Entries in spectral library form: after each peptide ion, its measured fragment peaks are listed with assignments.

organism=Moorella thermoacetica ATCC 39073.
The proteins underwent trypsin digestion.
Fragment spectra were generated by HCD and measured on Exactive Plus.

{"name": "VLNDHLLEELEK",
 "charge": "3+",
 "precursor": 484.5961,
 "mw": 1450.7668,
 "mz": [102.055, 110.071, 120.081, 129.102, 130.086, 147.113, 156.076, 175.119, 183.149, 185.165, 213.159, 225.098, 228.134, 253.093, 258.144, 276.157, 349.123, 350.108, 367.135, 372.175, 389.238, 433.271, 462.208, 463.193, 480.219, 505.779, 518.284, 554.287, 563.293, 576.277, 578.315, 579.313, 603.294, 611.308, 620.313, 647.323, 676.854, 760.407, 873.490, 1010.551],
 "intensity": [11, 25, 24, 29, 25, 37, 10, 15, 9, 100, 19, 14, 8, 8, 16, 14, 9, 16, 20, 7, 14, 20, 7, 10, 11, 39, 12, 15, 16, 8, 11, 13, 8, 22, 21, 17, 12, 47, 47, 9],
 "ann": ["imm. E", "imm. H", "", "y(1)-H2O", "y(1)-NH3", "y(1)", "", "", "", "a(2)", "b(2)", "int DH-CO", "int LN", "int DH", "y(2)-H2O", "y(2)", "", "", "int NDH", "int LEE", "y(3)", "", "", "", "int LNDH", "y(8)^2+", "y(4)", "y(9)-H2O^2+", "y(9)^2+", "", "", "", "", "y(10)-H2O^2+", "y(10)^2+", "y(5)", "y(11)^2+", "y(6)", "y(7)", "y(8)"]}
Confidence in the match: 0.99

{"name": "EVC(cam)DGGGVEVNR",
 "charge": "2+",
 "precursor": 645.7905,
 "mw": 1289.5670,
 "mz": [97.348, 101.071, 102.055, 110.072, 129.102, 130.087, 133.043, 136.076, 143.118, 147.113, 175.119, 183.113, 201.123, 211.108, 241.082, 289.162, 298.105, 345.212, 356.174, 388.231, 409.231, 517.270, 522.731, 531.735, 561.810, 575.806, 593.812, 608.357, 625.343, 627.346, 628.329, 673.365, 680.862, 689.374, 730.388, 745.914, 787.403, 810.429, 902.429, 1062.453],
 "intensity": [25, 17, 34, 46, 83, 19, 100, 17, 17, 23, 80, 22, 64, 20, 9, 20, 16, 54, 20, 22, 16, 34, 9, 30, 41, 27, 43, 27, 24, 17, 44, 22, 23, 33, 34, 26, 43, 17, 73, 29],
 "ann": ["", "", "a(1)", "", "", "", "imm. C(cam)", "", "", "", "y(1)", "", "a(2)", "b(2)-H2O", "", "y(2)", "", "", "", "y(3)", "", "y(4)", "y(10)-H2O^2+", "y(10)^2+", "", "", "", "", "", "", "", "y(6)", "", "", "y(7)", "", "y(8)", "", "y(9)", "y(10)"]}
Confidence in the match: 0.99

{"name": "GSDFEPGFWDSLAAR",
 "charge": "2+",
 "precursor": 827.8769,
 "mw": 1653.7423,
 "mz": [120.080, 129.102, 136.075, 143.117, 147.112, 155.081, 171.112, 175.118, 183.148, 185.128, 185.164, 186.123, 197.128, 200.138, 201.123, 227.101, 235.106, 242.076, 254.149, 256.164, 260.086, 277.117, 302.146, 327.237, 344.105, 371.117, 379.159, 517.308, 518.183, 560.281, 632.334, 661.366, 818.411, 965.482, 1022.500, 1107.549, 1116.592, 1119.552, 1248.583, 1301.714],
 "intensity": [39, 34, 22, 7, 10, 9, 6, 21, 6, 13, 5, 16, 6, 6, 6, 7, 10, 14, 5, 14, 15, 11, 6, 5, 6, 6, 12, 19, 5, 16, 12, 6, 17, 7, 13, 31, 30, 100, 6, 8],
 "ann": ["imm. F", "", "", "", "", "int PG", "", "y(1)", "", "int LA", "", "", "", "", "int SL", "int EP", "", "b(3)-H2O", "", "int LAA", "b(3)", "int FE", "int PGF", "", "", "", "", "y(5)", "b(5)-H2O", "y(10)^2+", "y(6)", "", "y(7)", "y(8)", "y(9)", "", "", "y(10)", "", ""]}
Confidence in the match: 0.99

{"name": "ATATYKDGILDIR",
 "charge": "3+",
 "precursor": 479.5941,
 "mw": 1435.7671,
 "mz": [100.076, 110.060, 120.081, 127.087, 129.102, 130.086, 136.076, 143.117, 145.097, 147.113, 155.081, 173.092, 175.119, 183.149, 185.128, 185.164, 199.180, 226.118, 227.175, 234.144, 237.123, 260.197, 288.202, 292.164, 333.213, 403.227, 446.296, 465.273, 516.313, 559.379, 573.334, 597.326, 630.417, 632.846, 642.342, 660.328, 686.418, 716.412, 801.444, 929.542],
 "intensity": [23, 9, 48, 9, 70, 7, 26, 8, 41, 13, 18, 26, 25, 6, 6, 9, 11, 9, 8, 20, 9, 7, 100, 7, 11, 12, 12, 8, 15, 12, 9, 8, 11, 9, 7, 8, 17, 8, 29, 11],
 "ann": ["", "", "", "", "", "", "imm. Y", "", "a(2)", "", "b(2)-H2O", "b(2)", "y(1)", "", "", "", "int IL-CO", "b(3)-H2O", "int IL", "", "", "", "y(2)", "int YK", "", "y(3)", "", "y(8)^2+", "y(4)", "", "", "y(10)^2+", "", "y(11)^2+", "", "", "y(6)", "", "y(7)", "y(8)"]}
Confidence in the match: 0.99